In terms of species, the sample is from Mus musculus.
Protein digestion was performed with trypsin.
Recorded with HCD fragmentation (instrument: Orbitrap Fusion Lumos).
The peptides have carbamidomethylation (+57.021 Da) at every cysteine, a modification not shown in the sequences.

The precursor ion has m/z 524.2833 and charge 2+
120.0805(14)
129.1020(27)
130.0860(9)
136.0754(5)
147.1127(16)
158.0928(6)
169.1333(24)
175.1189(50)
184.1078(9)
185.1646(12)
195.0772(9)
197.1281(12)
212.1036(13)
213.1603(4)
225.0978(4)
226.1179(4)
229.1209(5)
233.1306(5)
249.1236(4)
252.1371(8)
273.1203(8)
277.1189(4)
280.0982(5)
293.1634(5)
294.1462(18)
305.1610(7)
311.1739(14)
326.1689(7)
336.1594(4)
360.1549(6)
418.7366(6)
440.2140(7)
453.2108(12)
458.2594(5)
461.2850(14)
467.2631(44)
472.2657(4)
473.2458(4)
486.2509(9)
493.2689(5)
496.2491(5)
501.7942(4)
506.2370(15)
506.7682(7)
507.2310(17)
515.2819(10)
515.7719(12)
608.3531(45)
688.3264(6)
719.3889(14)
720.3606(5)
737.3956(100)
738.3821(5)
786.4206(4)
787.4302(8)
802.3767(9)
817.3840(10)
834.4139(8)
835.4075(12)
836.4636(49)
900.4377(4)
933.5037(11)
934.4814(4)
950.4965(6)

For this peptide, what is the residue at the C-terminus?
Residue: arginine (R).

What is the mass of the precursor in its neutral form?
A neutral mass of 1046.552 Da follows from (m/z − 1.00728) × 2.

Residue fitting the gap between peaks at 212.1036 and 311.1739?
Delta = 99.0703; match: valine (V) (residue mass 99.0684).

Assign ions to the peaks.
175.1189 [y1 +R] | 461.2850 [y4 +TGK] | 608.3531 [y5 +F] | 737.3956 [y6 +E] | 836.4636 [y7 +V] | 418.7366 [y7^2] | 467.2631 [y8^2 +P] | 212.1036 [b2 +NP] | 311.1739 [b3 +V] | 440.2140 [b4 +E] | 688.3264 [b6 +FT] | 158.0928 [y1-17] | 719.3889 [y6-18] | 720.3606 [y6-17] | 458.2594 [y8-18^2] | 195.0772 [b2-17] | 293.1634 [b3-18] | 294.1462 [b3-17] | 184.1078 [a2] | 515.2819 [prec-18^2] | 515.7719 [prec-17^2] | 169.1333 [internal PV-28] | 197.1281 [internal PV] | 229.1209 [internal VE] | 249.1236 [internal FT] | 277.1189 [internal EF] | 120.0805 [immonium F]

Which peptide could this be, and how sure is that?
#1 NPVEFTGKR (0.99)